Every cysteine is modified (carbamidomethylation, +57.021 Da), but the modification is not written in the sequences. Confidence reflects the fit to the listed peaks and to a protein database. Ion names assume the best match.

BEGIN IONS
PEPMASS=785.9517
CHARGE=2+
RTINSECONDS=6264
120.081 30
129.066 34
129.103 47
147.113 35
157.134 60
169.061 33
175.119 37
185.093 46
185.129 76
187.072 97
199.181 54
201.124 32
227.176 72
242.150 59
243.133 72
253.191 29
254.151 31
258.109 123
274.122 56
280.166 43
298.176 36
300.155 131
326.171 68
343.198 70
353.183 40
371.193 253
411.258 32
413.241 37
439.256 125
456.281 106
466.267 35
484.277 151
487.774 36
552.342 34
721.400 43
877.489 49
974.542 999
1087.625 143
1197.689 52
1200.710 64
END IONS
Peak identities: 175.119 y1 +R; 721.400 y6; 877.489 y8 +GV; 974.542 y9 +P; 487.774 y9++; 1087.625 y10 +L; 1200.710 y11 +L; 185.129 b2 +IA; 242.150 b3 +G; 371.193 b4 +E; 484.277 b5 +L; 353.183 b4-H2O; 466.267 b5-H2O; 157.134 a2; 343.198 a4; 456.281 a5; 129.066 int AG; 169.061 int GE-H2O; 187.072 int GE; 199.181 int LL-CO; 201.124 int VT; 227.176 int LL; 243.133 int EL; 254.151 int PGV; 258.109 int AGE; 300.155 int GEL; 413.241 int GELL; 120.081 F immonium
Candidate peptides:
* IAGELLPGVFQVTAR (99%)
Modifications: none
Monoisotopic mass: 1569.8879 Da
Mass error: +0.6 ppm
Precursor neutral mass: 1569.889 Da
Residues whose order the peaks leave open: I1-A2, G8-V9, F10-A14

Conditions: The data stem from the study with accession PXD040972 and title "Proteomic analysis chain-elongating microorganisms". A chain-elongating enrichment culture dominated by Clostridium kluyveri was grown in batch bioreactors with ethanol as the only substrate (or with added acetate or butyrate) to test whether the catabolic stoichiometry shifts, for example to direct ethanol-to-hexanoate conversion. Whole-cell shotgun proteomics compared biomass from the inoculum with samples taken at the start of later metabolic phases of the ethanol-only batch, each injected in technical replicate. Recorded for this sample: organism: Clostridium kluyveri-dominated enrichment culture; material: cell pellet; medium: mineral medium. Peptides were generated by digestion with trypsin. Instrument: Q Exactive, HCD.